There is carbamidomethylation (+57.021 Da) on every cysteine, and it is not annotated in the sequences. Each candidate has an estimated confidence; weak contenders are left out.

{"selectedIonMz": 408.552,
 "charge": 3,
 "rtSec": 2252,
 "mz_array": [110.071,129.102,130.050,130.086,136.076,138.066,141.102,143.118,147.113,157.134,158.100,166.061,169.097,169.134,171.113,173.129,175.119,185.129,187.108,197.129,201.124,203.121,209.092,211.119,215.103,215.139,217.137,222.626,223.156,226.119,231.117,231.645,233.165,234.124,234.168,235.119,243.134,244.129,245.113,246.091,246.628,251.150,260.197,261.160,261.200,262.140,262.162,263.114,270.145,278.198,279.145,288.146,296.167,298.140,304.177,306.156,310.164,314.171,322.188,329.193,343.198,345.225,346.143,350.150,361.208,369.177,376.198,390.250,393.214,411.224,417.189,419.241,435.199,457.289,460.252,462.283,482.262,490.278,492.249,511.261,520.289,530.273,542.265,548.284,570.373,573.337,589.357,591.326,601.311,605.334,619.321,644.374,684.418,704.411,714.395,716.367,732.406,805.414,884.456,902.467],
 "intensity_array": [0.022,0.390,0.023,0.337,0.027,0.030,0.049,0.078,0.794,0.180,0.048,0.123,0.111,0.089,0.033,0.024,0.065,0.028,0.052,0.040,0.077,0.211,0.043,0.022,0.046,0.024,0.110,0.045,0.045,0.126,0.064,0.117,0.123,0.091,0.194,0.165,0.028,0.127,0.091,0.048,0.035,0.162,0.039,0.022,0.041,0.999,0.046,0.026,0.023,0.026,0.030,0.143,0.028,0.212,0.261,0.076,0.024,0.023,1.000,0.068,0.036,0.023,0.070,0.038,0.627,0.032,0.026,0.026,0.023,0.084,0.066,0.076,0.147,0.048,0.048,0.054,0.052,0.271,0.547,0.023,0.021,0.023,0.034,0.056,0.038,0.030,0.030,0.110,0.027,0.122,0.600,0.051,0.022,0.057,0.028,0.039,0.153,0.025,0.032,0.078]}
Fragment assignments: {"147.11": "y1 +K", "262.14": "y2 +D", "361.21": "y3 +V", "492.25": "y4 +M", "246.63": "y4²⁺", "605.33": "y5 +L", "805.41": "y7 +AE", "902.47": "y8 +P", "185.13": "b2 +AI", "322.19": "b3 +H", "419.24": "b4 +P", "490.28": "b5 +A", "619.32": "b6 +E", "310.16": "b6²⁺", "732.41": "b7 +L", "129.10": "y1-H2O", "130.09": "y1-NH3", "244.13": "y2-H2O", "245.11": "y2-NH3", "343.20": "y3-H2O", "716.37": "y6-H2O", "884.46": "y8-H2O", "511.26": "y9-H2O²⁺", "304.18": "b3-H2O", "601.31": "b6-H2O", "714.40": "b7-H2O", "530.27": "b10-H2O²⁺", "157.13": "a2", "462.28": "a5", "591.33": "a6", "704.41": "a7", "141.10": "internal PA-CO", "169.10": "internal PA", "187.11": "internal VD-CO", "203.12": "internal MV-CO", "215.10": "internal VD", "215.14": "internal EL-CO", "223.16": "internal IH-CO", "231.12": "internal MV", "235.12": "internal HP", "243.13": "internal EL", "251.15": "internal IH", "298.14": "internal PAE", "306.16": "internal HPA", "314.17": "internal AEL", "346.14": "internal MVD", "411.22": "internal PAEL", "435.20": "internal HPAE", "542.27": "internal PAELM", "110.07": "immonium H"}
Call: AIHPAELMVDK
Reliability: firm
Competing matches: none close
Modified residues: none
Backbone bonds with an ion: 9 of 10
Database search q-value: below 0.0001
Protein's organism: Sulfurospirillum multivorans
Measured neutral mass: 1222.634 Da
Order not shown by the fragments: A1-I2

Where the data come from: Species listed for the study: Sulfurospirillum multivorans and Sulfurospirillum cavolei NBRC 109482. Digestion: trypsin. The instrument was Orbitrap Fusion, and the fragmentation method was HCD.